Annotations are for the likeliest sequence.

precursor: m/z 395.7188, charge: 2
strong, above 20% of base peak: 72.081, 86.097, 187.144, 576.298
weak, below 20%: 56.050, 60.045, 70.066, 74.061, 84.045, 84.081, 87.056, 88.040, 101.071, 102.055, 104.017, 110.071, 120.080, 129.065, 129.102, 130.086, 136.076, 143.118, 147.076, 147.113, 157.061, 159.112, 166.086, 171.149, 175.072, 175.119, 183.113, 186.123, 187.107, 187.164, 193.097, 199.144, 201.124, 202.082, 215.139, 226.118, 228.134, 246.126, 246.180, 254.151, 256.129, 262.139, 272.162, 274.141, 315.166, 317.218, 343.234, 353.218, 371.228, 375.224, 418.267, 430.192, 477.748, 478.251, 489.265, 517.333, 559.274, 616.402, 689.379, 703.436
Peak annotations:
imm. S	60.045
a1+	74.061
imm. K-NH3	84.081
imm. L/I	86.097
imm. N	87.056
imm. D	88.040
y1-H2O+	129.102
y1-NH3+	130.086
y1+	147.113
int. LS-H2O	183.113
a2+	187.144
int. LS	201.124
int. SN	202.082
b2+	215.139
int. NL	228.134
y2+	262.139
int. LSN	315.166
y3+	375.224
int. SNLD	430.192
y4+	489.265
y5-NH3+	559.274
y5+	576.298
y6+	689.379
First choice: TLSNLDK
How sure: firm, 99%
Next best: n/a
Elemental formula: C33H59N9O13
Share of listed intensity explained: 54%
Backbone bonds with an ion: 6 of 6
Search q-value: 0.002
From protein: Coiled-coil domain-containing protein 22 (CCDC22, Q1RMI8)
Protein's organism: Bos taurus
Measured neutral mass: 789.423 Da
Order not shown by the fragments: none
Likely also present: SSVVTAVK/2 at m/z 395.74, with b2+ 175.072, y2+ 246.180, b3+ 274.141, y3+ 317.218, y4+ 418.267, y5+ 517.333, y6+ 616.402, y7+ 703.436

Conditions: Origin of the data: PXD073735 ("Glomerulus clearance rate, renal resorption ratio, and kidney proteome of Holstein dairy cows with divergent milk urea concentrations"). Biological source: Bos taurus. Sample conditions: strain: German Holstein; material: kidney cortex and medulla; medium: total mixed ration, 15% crude protein. Cleavage enzyme: trypsin. What were the spectra measured on? Q Exactive HF.